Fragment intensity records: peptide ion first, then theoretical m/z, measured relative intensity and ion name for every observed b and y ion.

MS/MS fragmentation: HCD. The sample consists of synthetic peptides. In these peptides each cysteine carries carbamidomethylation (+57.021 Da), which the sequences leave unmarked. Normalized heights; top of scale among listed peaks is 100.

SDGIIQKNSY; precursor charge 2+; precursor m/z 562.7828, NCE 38
182.08	40	y1
203.07	59	b2
260.09	100	b3
269.11	14	y2
373.17	15	b4
383.16	4	y3
511.25	40	y4
639.31	11	y5
752.39	13	y6
856.45	3	b8
943.48	3	b9

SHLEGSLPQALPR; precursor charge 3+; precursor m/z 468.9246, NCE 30
175.12	7	y1
225.10	22	b2
272.17	14	y2
338.18	18	b3
341.21	100	y6++
385.26	15	y3
456.29	73	y4
467.22	9	b4
524.25	9	b5
584.35	51	y5
611.28	38	b6
681.40	58	y6
724.36	23	b7

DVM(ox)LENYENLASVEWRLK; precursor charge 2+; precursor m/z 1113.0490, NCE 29
147.11	3	y1
215.10	17	b2
260.20	6	y2
362.14	100	b3
416.30	24	y3
475.22	33	b4
602.38	52	y4
604.26	30	b5
718.31	10	b6
731.42	62	y5
811.42	12	y13++
830.49	24	y6
875.94	16	y14++
881.37	23	b7
917.52	61	y7
932.48	16	y15++
988.56	71	y8
1006.00	27	y16++
1055.54	19	y17++
1101.64	22	y9
1215.68	37	y10
1237.54	23	b10
1308.58	9	b11
1344.73	54	y11
1507.79	33	y12
1621.83	44	y13
1750.88	27	y14
1863.96	17	y15